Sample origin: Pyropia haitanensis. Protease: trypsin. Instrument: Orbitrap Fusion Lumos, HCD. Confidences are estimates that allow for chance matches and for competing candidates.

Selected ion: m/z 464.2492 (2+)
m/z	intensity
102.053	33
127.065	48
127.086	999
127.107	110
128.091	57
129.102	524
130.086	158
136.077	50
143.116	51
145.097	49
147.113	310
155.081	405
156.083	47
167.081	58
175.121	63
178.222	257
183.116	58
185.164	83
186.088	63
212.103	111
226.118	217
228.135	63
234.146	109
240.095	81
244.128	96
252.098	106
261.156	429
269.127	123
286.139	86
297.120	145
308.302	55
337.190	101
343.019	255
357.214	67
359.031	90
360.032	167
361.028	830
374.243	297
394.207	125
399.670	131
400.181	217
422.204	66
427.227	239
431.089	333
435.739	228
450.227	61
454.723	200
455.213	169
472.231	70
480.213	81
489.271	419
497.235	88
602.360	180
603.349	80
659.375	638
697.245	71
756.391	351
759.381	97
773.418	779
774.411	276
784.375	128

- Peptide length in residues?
  Number of residues: 9.

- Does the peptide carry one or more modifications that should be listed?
  No modifications to list.

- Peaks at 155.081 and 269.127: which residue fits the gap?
  They sit 114.046 apart, and that matches asparagine (N) (residue mass 114.043).

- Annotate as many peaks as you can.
  147.113	y1
261.156	y2
374.243	y3
489.271	y4
602.360	y5
659.375	y6
773.418	y7
435.739	y8^2
155.081	b2
269.127	b3
129.102	y1-18
130.086	y1-17
244.128	y2-17
357.214	y3-17
472.231	y4-17
756.391	y7-17
427.227	y8-17^2
252.098	b3-17
422.204	b5-17
127.086	a2
212.103	int. PN
228.135	int. LN
286.139	int. GLD
497.235	int. PNGLD
128.091	a2+i
156.083	b2+i

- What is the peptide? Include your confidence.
  GPNGLDLNK
P(correct): 0.99

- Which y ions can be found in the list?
  y1, y2, y3, y4, y5, y6, y7 and y8.

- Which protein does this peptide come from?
  Photosystem II CP43 reaction center protein (psbC, Q1XDD1, Pyropia yezoensis), residues 386 to 394; number of other genes with the same peptide: 1.

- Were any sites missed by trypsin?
  Missed cleavages: none.

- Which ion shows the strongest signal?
  The ion at m/z 127.086 is a2, corresponding to the first 2 residues (GP), charge 1+, minus CO.